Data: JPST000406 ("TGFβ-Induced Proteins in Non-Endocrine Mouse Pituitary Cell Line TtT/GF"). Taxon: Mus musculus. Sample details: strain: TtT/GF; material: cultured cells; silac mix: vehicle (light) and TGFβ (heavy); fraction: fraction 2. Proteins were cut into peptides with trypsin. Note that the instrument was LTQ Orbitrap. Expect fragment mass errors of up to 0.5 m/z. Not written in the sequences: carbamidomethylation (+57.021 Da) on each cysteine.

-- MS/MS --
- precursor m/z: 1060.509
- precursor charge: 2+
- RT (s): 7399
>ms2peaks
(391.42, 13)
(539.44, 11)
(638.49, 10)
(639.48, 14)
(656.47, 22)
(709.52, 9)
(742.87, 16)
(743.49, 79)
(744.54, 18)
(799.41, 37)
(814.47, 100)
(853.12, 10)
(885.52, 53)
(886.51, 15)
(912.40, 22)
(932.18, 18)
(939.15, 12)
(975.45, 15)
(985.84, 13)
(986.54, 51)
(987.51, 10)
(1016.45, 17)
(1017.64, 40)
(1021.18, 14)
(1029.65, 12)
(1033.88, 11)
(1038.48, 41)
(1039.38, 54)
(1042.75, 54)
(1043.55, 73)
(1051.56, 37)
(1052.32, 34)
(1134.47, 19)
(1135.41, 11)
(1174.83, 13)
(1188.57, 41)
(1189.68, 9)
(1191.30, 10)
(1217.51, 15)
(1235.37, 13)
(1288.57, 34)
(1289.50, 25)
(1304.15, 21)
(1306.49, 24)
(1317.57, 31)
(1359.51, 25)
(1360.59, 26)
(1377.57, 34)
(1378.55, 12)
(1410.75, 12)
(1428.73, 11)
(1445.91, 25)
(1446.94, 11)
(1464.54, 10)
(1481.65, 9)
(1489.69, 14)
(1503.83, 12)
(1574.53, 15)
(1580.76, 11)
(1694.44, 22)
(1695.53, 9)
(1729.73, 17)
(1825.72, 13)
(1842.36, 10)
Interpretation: QNLFQEADDFLCTFLPR(+6)
Posterior probability: 99%
PTMs: a heavy SILAC label on R17 | Chemical formula: C89[13C]6H140N24O29S | Bonds covered: 6 of 16 | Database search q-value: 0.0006 | From protein: Proteasome activator complex subunit 2 (Psme2, P97372) | Protein positions: 22-38 | Precursor neutral mass: 2119.003 Da
Ion assignments: 391.42 is y3, 639.48 is y5, 799.41 is y6, 912.40 is y7, 1051.56 is parent-H2O++, 1191.30 is b10-NH3, 1360.59 is y11, 1464.54 is b12-NH3, 1481.65 is b12, 1489.69 is y12, 1729.73 is b14, 1825.72 is b15-NH3